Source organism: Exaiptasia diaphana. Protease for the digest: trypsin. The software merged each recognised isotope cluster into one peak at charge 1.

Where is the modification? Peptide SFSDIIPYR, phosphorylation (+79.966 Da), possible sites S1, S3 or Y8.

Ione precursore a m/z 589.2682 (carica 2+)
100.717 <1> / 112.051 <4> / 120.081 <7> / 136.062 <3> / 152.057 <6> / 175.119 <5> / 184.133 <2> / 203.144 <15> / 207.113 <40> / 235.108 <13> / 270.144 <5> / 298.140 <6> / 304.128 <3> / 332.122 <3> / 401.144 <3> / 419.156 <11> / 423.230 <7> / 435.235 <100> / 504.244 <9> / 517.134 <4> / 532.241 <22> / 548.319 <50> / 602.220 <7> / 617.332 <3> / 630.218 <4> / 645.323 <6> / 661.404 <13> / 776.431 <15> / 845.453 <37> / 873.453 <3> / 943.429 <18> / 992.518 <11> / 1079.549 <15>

b2 at 235.108 and y7 at 943.429 will fit S3 but will not fit S1. Compatible with y3 at 435.235, y4 at 548.319 and y6 at 776.431: S3. Not compatible: Y8. With the modification at S3, the peptide reads SFS[Phospho]DIIPYR.

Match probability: 99%
Peak identities: imm F = 120.081, y1 = 175.119, a2 = 207.113, b2 = 235.108, b3-H3PO4 = 304.128, b4-H3PO4 = 419.156, y7-H3PO4++ = 423.230, y3 = 435.235, b4 = 517.134, b5-H3PO4 = 532.241, y4 = 548.319, a5 = 602.220, b5 = 630.218, b6-H3PO4 = 645.323, y5 = 661.404, y6 = 776.431, y7-H3PO4 = 845.453, y7 = 943.429, y8-H3PO4 = 992.518